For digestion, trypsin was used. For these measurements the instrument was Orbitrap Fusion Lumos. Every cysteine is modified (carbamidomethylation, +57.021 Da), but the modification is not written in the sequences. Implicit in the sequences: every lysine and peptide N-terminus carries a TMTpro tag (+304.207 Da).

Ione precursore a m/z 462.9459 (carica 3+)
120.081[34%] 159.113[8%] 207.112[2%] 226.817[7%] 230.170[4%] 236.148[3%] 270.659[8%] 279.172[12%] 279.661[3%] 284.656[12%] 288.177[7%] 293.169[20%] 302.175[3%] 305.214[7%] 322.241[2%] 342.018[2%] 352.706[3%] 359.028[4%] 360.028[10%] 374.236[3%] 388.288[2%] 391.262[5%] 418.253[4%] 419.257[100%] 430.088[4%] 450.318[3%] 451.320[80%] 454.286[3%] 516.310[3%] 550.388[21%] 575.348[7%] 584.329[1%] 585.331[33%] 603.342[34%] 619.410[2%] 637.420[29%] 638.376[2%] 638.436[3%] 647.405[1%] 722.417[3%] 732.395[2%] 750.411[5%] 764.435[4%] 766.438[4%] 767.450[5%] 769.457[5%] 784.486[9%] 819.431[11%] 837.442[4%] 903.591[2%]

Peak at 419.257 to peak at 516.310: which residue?
Between the peaks lies a gap of 97.053, matching proline (P), for which the residue mass is 97.053.

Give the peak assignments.
451.320 y1
550.388 y2
637.420 y3
784.486 y4
419.257 b1
516.310 b2
603.342 b3
750.411 b4
837.442 b5
619.410 y3-18
585.331 b3-18
732.395 b4-18
819.431 b5-18
391.262 a1
575.348 a3
722.417 a4
120.081 imm F
305.214 intact tag

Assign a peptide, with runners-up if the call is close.
NPSFSVK (99%)

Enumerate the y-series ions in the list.
y1, y2, y3 and y4.

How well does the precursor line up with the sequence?
-0.4 ppm, based on a calculated m/z of 462.9461.